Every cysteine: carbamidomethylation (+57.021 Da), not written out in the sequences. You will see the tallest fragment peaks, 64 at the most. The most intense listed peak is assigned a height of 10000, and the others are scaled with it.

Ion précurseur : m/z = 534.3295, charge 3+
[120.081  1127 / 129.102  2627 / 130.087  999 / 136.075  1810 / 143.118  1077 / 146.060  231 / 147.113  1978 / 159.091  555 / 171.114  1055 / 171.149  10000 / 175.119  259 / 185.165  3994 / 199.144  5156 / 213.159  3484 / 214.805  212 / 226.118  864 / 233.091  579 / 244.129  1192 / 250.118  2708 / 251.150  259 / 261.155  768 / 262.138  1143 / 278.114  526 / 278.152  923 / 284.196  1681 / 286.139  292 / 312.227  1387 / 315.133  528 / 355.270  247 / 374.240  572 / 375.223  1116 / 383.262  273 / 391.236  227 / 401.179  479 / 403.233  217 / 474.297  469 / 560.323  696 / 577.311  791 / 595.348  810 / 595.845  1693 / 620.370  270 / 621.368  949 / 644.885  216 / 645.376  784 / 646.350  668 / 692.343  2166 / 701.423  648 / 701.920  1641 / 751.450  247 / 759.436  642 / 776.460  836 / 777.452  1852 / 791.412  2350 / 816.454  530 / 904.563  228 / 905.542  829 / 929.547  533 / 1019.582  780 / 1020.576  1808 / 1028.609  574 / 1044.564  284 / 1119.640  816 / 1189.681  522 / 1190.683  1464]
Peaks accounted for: 147.113 = y(1) | 262.138 = y(2) | 375.223 = y(3) | 474.297 = y(4) | 621.368 = y(5) | 777.452 = y(7) | 905.542 = y(8) | 1020.576 = y(9) | 1119.640 = y(10) | 560.323 = y(10)++ | 1190.683 = y(11) | 595.845 = y(11)++ | 645.376 = y(12)++ | 701.920 = y(13)++ | 751.450 = y(14)++ | 199.144 = b(2) | 312.227 = b(3) | 129.102 = y(1)-H2O | 130.087 = y(1)-NH3 | 244.129 = y(2)-H2O | 171.149 = a(2) | 143.118 = internal-VA-CO | 171.114 = internal-VA | 185.165 = internal-VL-CO | 213.159 = internal-VL | 284.196 = internal-LVA | 286.139 = internal-AVD | 383.262 = internal-VLVA | 403.233 = internal-GVFV | 120.081 = immonium F
Top hit: VVLVAVDKGVFVLN(+0.98)K (high)
Formula: C76H129N17O20; Calculated monoisotopic mass: 1599.9600 Da; Protein match: Complement C3 (C3, P01024); Protein positions: 593-607; Observed mass: 1599.967 Da; Residues the ladder does not order: G9-V10

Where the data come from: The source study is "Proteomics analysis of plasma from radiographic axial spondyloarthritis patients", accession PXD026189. The specimen is from Homo sapiens. Experimental condition: material: depleted plasma; time: baseline; treatment: none (pre-treatment); clinical group: axial spondyloarthritis, responder. Protease used: trypsin. Measurements were performed with Q Exactive HF as the instrument.